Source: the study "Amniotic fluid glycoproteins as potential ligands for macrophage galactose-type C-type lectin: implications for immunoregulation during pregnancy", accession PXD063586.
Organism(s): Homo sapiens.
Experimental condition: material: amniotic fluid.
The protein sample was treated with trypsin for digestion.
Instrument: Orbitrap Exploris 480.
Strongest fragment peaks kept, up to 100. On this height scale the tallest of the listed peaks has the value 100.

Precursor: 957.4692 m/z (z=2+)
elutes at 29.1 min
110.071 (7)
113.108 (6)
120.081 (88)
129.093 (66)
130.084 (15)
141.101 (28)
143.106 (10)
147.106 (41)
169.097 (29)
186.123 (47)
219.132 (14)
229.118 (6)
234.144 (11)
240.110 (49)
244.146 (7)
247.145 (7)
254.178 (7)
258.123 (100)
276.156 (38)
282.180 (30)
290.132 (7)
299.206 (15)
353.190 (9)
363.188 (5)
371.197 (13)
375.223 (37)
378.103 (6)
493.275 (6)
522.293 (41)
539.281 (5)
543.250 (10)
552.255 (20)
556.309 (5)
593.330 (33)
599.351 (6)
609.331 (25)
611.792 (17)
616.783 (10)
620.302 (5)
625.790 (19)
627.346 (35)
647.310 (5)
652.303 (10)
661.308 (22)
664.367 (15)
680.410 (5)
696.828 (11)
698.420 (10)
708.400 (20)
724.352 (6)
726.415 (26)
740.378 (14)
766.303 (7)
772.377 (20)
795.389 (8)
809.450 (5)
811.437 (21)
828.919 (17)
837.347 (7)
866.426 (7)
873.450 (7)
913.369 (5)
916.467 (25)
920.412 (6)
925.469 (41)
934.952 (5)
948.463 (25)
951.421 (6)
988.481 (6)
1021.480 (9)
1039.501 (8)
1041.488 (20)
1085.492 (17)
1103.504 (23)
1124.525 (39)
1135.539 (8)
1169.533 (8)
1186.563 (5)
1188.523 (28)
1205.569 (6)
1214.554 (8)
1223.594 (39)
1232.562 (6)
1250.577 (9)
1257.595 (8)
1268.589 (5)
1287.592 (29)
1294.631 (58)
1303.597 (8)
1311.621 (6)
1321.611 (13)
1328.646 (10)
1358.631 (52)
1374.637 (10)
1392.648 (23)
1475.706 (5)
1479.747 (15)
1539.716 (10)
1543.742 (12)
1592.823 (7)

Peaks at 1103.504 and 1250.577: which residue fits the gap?
Taking the difference yields 147.073, in agreement with phenylalanine (F), residue mass 147.068.

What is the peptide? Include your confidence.
EQLK(cam)AVM(ox)DDFAAFVEK
ID confidence: 90%

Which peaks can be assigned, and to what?
120.081 = immonium F, 130.084 = y1-NH3, 229.118 = internal VE, 247.145 = internal FV, 276.156 = y2, 299.206 = internal LK(cam), 371.197 = b3, 375.223 = y3, 522.293 = y4, 539.281 = b4-NH3, 543.250 = b9-H2O 2+, 552.255 = b9 2+, 556.309 = b4, 593.330 = y5, 599.351 = a5, 609.331 = b5-H2O, 616.783 = b10-H2O 2+, 625.790 = b10 2+, 627.346 = b5, 652.303 = b11-H2O 2+, 661.308 = b11 2+, 664.367 = y6, 696.828 = b12 2+, 698.420 = a6, 708.400 = b6-H2O, 726.415 = b6, 740.378 = y13-CH4SO 2+, 772.377 = y13 2+, 809.450 = b7-CH4SO, 811.437 = y7, 828.919 = y14 2+, 873.450 = b7, 925.469 = prec-CH4SO 2+, 948.463 = prec-H2O 2+, 988.481 = b8, 1039.501 = b9-CH4SO, 1041.488 = y9, 1085.492 = b9-H2O, 1103.504 = b9, 1124.525 = y10-CH4SO, 1188.523 = y10, 1223.594 = y11-CH4SO, 1232.562 = b10-H2O, 1250.577 = b10, 1287.592 = y11, 1294.631 = y12-CH4SO, 1303.597 = b11-H2O, 1321.611 = b11, 1328.646 = b12-CH4SO, 1358.631 = y12, 1374.637 = b12-H2O, 1392.648 = b12, 1479.747 = y13-CH4SO, 1539.716 = b13, 1543.742 = y13, 1592.823 = y14-CH4SO

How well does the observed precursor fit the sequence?
The computed m/z is 957.4693; the error is therefore -0.1 ppm.